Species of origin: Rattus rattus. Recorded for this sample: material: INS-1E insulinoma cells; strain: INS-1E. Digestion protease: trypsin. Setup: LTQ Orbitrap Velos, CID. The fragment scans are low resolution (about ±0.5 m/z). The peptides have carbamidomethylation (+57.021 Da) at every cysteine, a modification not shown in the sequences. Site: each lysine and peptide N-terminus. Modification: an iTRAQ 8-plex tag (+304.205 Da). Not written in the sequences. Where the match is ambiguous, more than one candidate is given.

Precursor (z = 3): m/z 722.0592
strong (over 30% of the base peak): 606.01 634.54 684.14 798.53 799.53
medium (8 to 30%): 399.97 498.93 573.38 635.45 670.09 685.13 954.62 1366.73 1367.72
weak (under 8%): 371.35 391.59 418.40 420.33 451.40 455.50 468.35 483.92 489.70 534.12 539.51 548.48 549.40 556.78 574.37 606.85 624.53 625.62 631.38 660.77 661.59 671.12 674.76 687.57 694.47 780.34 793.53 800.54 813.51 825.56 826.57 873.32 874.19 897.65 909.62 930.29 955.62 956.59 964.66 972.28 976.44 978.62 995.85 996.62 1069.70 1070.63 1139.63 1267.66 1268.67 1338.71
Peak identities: 573.38 [y5], 798.53 [y7], 399.97 [y7²⁺], 897.65 [y8], 954.62 [y9], 1069.70 [y10], 420.33 [b1], 909.62 [b5], 996.62 [b6], 498.93 [b6²⁺], 606.01 [b8²⁺], 1267.66 [b9], 634.54 [b9²⁺], 1366.73 [b10], 684.14 [b10²⁺], 793.53 [b4-NH3], 978.62 [b6-H2O], 574.37 [y5 13C], 799.53 [y7 13C], 955.62 [y9 13C], 1070.63 [y10 13C], 1268.67 [b9 13C], 1367.72 [b10 13C]
Top candidate: DRAYVSVDGVPQGILDR 99%
Mods: only the fixed ones
Theoretical neutral mass: 2163.1591 Da
Explained intensity: 71%
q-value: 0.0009
Protein match: Beta-galactosidase (Glb1, A6I3N5)
Protein positions: 443-459
Order not shown by the fragments: R2-V5, P11-Q12, G13-R17